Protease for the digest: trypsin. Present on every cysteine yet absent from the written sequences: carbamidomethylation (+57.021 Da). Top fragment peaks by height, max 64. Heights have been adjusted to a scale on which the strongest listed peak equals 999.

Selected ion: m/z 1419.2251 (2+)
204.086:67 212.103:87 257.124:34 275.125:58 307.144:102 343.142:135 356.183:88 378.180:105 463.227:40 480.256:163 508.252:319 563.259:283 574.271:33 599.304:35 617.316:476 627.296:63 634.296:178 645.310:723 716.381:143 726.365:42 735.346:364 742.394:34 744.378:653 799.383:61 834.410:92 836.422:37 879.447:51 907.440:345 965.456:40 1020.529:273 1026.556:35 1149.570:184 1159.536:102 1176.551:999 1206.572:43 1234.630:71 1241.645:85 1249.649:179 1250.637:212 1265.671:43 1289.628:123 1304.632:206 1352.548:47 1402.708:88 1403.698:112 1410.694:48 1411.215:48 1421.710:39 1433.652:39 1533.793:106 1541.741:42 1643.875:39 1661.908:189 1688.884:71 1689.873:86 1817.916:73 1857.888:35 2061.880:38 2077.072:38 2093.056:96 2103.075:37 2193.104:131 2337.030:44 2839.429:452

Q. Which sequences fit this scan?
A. ALADHHVYLEGTLLKPNMVTAGQACK
Conf.: 0.99
Alternatives: none

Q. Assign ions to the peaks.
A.
212.10,int PN
257.12,int AGQ
275.13,int HH
307.14,y2+
343.14,int PNM
378.18,y3+
480.26,a5+
508.25,b5+
563.26,y5+
617.32,a6+
627.30,b6-H2O+
634.30,y6+
645.31,b6+
716.38,a7+
726.37,b7-H2O+
735.35,y7+
744.38,b7+
834.41,y8+
836.42,y16-NH3++
879.45,a8+
907.44,b8+
965.46,y9+
1020.53,b9+
1149.57,b10+
1159.54,y11-NH3+
1176.55,y11+
1206.57,b11+
1289.63,b12-H2O+
1304.63,y12+
1402.71,b13-H2O+
1410.69,prec-NH3++
1533.79,b14+
1643.88,b15-H2O+
1661.91,b15+
1688.88,y16+
1689.87,y16+ iso1
1817.92,y17+
2077.07,y19-NH3+
2103.08,b19+

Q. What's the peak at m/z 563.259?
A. The peak at m/z 563.259 is y5+: the last 5 residues (GQACK), charge 1+.

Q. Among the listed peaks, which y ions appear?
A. y2, y3, y5, y6, y7, y8, y9, y11, y12, y16 and y17.